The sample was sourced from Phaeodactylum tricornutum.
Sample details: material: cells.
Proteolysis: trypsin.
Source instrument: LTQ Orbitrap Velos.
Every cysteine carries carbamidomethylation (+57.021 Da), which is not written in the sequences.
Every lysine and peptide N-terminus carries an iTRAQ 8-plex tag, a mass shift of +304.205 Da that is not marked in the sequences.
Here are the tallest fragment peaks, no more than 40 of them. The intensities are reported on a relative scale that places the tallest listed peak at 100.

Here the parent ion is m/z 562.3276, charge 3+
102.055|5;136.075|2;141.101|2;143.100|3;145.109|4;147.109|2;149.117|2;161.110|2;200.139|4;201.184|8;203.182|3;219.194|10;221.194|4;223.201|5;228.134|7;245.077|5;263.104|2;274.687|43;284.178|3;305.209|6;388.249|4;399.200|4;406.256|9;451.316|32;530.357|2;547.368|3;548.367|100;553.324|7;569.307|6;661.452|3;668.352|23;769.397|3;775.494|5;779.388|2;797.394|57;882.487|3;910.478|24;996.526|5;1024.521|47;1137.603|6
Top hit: TFDELNLPK
ID confidence: 0.99
Other contenders: none
PTMs: only the fixed ones; Theoretical neutral mass: 1683.9657 Da; Matched intensity: 86%; Protein's organism: Phaeodactylum tricornutum; Stretches of unproven order: none
Fragment assignments: imm(E) (102.055); internal-LN-CO (200.139); internal-LN (228.134); internal-DE (245.077); y(2)^2 (274.687); whole tag (305.209); y(4)^2 (388.249); b(1) (406.256); y(1) (451.316); y(2)-H2O (530.357); y(2) (548.367); b(2) (553.324); y(3) (661.452); b(3) (668.352); a(4) (769.397); y(4) (775.494); b(4)-H2O (779.388); b(4) (797.394); a(5) (882.487); b(5) (910.478); a(6) (996.526); b(6) (1024.521); b(7) (1137.603)